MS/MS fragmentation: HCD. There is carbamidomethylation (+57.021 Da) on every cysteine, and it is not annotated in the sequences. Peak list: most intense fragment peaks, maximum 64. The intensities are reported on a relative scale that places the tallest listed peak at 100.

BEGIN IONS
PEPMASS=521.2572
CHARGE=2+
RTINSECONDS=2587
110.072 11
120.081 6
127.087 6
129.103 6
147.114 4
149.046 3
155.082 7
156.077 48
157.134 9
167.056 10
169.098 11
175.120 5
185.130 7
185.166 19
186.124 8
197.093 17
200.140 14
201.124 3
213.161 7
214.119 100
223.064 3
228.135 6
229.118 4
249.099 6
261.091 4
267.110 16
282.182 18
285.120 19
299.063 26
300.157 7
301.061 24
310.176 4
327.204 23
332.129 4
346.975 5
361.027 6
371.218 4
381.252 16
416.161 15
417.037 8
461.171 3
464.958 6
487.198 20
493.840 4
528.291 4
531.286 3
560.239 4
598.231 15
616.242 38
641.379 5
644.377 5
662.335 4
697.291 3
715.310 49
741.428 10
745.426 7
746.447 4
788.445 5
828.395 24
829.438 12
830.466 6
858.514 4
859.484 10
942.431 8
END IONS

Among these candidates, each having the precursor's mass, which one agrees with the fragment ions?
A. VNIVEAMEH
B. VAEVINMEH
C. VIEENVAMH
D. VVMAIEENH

Choice A, VNIVEAMEH. Number of matched b and y ions: 10 for A, 5 for B, 4 for C and 2 for D.

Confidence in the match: very strong
Explained peaks:
* 110.072 = imm H
* 156.077 = y1
* 185.166 = internal-IV-CO
* 186.124 = a2
* 197.093 = b2-NH3
* 200.140 = internal-NI-CO
* 201.124 = internal-VE-CO
* 213.161 = internal-IV
* 214.119 = b2
* 228.135 = internal-NI
* 229.118 = internal-VE
* 261.091 = internal-ME
* 267.110 = y2-H2O
* 285.120 = y2
* 300.157 = internal-VEA
* 310.176 = b3-NH3
* 327.204 = b3
* 332.129 = internal-EAM
* 416.161 = y3
* 461.171 = internal-EAME
* 487.198 = y4
* 598.231 = y5-H2O
* 616.242 = y5
* 715.310 = y6
* 828.395 = y7
* 942.431 = y8